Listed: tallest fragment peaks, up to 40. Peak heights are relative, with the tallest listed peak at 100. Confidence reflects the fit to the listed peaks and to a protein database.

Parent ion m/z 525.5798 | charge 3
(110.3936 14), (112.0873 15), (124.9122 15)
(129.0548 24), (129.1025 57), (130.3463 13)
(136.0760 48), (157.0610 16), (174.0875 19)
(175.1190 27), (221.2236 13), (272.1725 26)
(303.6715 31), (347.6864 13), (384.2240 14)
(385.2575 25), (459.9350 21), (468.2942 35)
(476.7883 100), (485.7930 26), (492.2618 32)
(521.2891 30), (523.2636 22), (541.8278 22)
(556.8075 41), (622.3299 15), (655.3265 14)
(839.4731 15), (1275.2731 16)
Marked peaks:
* 175.1190 = y1+
* 272.1725 = y2+
* 385.2575 = y3+
* 347.6864 = y5++
* 468.2942 = y4-H3PO4+
* 839.4731 = y7-H3PO4+
* 521.2891 = y9-H3PO4++
* 556.8075 = y10-H3PO4++
* 174.0875 = a2+
* 112.0873 = imm(R-NH3)
* 136.0760 = imm(Y)
Assignment: NSYATTENKT(+79.97)LPR (very likely); alternatively NSYAT(+79.97)TENKTLPR (long shot)
PTMs: phosphorylation on T10; Intensity explained: 39%; Cleavages seen: 4 of 12; Measured neutral mass: 1573.718 Da; Order not shown by the fragments: N1-N8, K9-T10

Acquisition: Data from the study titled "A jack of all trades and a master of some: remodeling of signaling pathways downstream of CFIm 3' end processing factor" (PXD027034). The sample was sourced from Homo sapiens. Sample conditions: material: cultured cells (cell line). The instrument used was Q Exactive HF.